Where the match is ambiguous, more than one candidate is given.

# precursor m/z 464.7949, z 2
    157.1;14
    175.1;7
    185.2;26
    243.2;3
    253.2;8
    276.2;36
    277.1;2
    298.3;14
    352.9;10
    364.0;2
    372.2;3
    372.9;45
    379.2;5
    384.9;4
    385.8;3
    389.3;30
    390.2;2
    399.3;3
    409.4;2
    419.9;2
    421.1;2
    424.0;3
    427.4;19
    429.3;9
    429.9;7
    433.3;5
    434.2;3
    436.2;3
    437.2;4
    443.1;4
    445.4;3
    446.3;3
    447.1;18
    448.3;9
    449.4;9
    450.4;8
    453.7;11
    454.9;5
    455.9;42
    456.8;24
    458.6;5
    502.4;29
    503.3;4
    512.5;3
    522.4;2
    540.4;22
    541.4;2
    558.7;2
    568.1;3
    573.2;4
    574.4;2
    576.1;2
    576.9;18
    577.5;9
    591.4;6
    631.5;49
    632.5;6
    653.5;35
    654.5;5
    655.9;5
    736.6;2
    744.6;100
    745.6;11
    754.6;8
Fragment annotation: 175.1 = y1 +R, 276.2 = y2 +T, 389.3 = y3 +L, 502.4 = y4 +L, 631.5 = y5 +E, 744.6 = y6 +L, 372.9 = y6^2+, 429.3 = y7^2+ +L, 185.2 = b2 +AL, 298.3 = b3 +L, 427.4 = b4 +E, 540.4 = b5 +L, 653.5 = b6 +L, 754.6 = b7 +T, 409.4 = b4-H2O, 522.4 = b5-H2O, 736.6 = b7-H2O, 399.3 = a4, 157.1 = a2 or y1-H2O, 455.9 = precursor-H2O^2+, 390.2 = y3 13C, 503.3 = y4 13C, 541.4 = b5 13C, 632.5 = y5 13C, 654.5 = b6 13C, 745.6 = y6 13C
Best match: ALLELLTR
Confidence: almost certain
Elemental formula: C42H77N11O12 | Calculated mass: 927.5753 Da | Error: -0.1 ppm | Bond coverage: 7 of 7 | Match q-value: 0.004 | Organism: Mus musculus | Order not shown by the fragments: none

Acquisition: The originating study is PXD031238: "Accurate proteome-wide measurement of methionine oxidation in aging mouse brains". The sample derives from Mus musculus. Conditions of this sample: strain: C57BL/6; material: brain cortex. The sample was digested using trypsin. MS/MS on Orbitrap Fusion Lumos, fragmentation by CID. Fragment m/z values are accurate only to about 0.5.